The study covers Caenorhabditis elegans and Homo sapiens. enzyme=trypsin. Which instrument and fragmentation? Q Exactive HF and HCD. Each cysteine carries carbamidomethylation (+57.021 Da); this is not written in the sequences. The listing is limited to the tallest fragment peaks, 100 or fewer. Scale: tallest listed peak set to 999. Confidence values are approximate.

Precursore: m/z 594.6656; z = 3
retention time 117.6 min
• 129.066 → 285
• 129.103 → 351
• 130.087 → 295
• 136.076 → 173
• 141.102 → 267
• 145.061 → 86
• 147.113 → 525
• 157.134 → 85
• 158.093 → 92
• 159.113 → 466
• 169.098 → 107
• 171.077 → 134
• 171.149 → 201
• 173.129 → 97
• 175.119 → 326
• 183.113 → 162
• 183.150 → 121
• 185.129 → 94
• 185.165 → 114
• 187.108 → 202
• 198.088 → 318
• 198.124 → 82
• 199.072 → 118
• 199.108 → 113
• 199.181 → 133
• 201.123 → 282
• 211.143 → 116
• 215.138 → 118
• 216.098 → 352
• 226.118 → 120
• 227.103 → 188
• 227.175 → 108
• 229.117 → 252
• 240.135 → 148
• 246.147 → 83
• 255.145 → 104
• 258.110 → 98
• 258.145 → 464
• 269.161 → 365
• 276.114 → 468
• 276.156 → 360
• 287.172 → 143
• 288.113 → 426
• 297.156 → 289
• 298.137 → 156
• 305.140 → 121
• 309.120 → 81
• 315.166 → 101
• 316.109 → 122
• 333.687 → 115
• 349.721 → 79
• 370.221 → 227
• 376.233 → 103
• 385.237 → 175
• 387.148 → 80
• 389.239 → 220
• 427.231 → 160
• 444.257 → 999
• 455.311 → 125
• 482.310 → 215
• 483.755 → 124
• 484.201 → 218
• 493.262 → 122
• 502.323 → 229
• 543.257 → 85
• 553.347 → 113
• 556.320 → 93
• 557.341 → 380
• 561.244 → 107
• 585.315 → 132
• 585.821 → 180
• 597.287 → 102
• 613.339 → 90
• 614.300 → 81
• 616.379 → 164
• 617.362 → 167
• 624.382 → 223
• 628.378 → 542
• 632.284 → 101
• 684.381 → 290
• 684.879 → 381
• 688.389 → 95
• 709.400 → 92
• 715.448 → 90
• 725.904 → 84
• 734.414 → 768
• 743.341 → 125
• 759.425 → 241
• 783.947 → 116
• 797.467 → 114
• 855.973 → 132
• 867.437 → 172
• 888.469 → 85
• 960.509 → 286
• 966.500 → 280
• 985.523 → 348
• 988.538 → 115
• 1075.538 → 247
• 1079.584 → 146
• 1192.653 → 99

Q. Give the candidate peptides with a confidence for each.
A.
1) AGSVVNRIPEAADLLEK | 99%

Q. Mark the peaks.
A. 734.414 -> y_13++, 147.113 -> y_1, 258.145 -> y_2-H2O, 684.879 -> y_12++, 276.156 -> y_2, 216.098 -> b_3, 129.103 -> y_1-H2O, 985.523 -> y_9, 198.088 -> b_3-H2O, 130.087 -> y_1-NH3, 684.381 -> b_7, 297.156 -> b_4-H2O, 129.066 -> b_2, 759.425 -> y_7, 502.323 -> y_4, 370.221 -> internal VNR, 389.239 -> y_3, 484.201 -> internal PEAAD, 287.172 -> a_4, 855.973 -> y_16++, 493.262 -> y_9++, 783.947 -> y_14++, 333.687 -> b_7-H2O++, 797.467 -> b_8, 597.287 -> internal PEAADL, 315.166 -> b_4, 258.110 -> internal AAD, 688.389 -> y_6, 888.469 -> y_8, 725.904 -> y_13-NH3++, 387.148 -> internal EAAD

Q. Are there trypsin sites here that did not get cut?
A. No cut occurred after R7, so the count is 1.

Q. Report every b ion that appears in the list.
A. b2, b3, b4, b7 and b8.

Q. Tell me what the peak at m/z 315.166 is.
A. The signal at m/z 315.166 corresponds to b_4, namely the first 4 residues (AGSV), charge 1+.

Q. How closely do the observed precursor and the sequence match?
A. Theoretical m/z 594.6634; mass error +3.7 ppm.